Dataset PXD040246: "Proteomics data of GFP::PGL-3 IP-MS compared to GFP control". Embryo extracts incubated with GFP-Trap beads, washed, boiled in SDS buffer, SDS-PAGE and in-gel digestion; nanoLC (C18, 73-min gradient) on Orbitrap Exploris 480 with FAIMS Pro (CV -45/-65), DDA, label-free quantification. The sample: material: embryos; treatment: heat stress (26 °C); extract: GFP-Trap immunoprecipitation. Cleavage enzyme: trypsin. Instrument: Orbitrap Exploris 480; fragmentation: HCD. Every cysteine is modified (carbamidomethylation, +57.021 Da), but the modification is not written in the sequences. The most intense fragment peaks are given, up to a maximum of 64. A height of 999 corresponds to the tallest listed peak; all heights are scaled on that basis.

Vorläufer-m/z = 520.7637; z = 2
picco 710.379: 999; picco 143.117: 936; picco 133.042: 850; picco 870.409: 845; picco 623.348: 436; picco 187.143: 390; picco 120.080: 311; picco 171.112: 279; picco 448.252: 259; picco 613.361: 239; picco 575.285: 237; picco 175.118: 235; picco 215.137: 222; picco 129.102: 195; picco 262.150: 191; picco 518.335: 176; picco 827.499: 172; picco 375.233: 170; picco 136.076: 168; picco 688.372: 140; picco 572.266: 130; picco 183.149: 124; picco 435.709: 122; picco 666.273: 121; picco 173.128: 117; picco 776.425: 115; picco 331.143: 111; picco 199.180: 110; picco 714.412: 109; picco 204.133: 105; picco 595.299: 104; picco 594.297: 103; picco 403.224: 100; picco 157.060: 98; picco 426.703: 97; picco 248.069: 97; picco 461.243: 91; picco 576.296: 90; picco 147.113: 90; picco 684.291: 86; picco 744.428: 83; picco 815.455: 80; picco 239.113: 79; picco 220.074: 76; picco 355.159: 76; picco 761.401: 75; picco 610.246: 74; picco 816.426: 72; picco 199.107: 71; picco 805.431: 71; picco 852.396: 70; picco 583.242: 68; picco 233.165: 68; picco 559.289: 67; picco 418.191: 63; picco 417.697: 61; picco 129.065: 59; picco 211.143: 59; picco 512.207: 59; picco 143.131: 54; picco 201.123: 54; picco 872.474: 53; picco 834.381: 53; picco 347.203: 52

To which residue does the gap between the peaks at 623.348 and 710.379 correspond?
Difference 87.031, in line with serine (S) (residue mass 87.032).

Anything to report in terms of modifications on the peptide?
Modifications to report: none.

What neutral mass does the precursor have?
1039.513 Da, the result of (m/z minus 1.00728) times 2.

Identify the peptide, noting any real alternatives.
1. GLCSTFISR - very strong

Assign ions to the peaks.
imm(F) = 120.080, imm(C(cam)) = 133.042, a2 = 143.117, b2 = 171.112, IS-CO internal = 173.128, y1 = 175.118, IS internal = 201.123, CS-CO internal = 220.074, CS internal = 248.069, y2 = 262.150, b3 = 331.143, y3 = 375.233, y7-H2O^2 = 426.703, y7^2 = 435.709, y5 = 623.348, y6 = 710.379, y7-H2O = 852.396, y7 = 870.409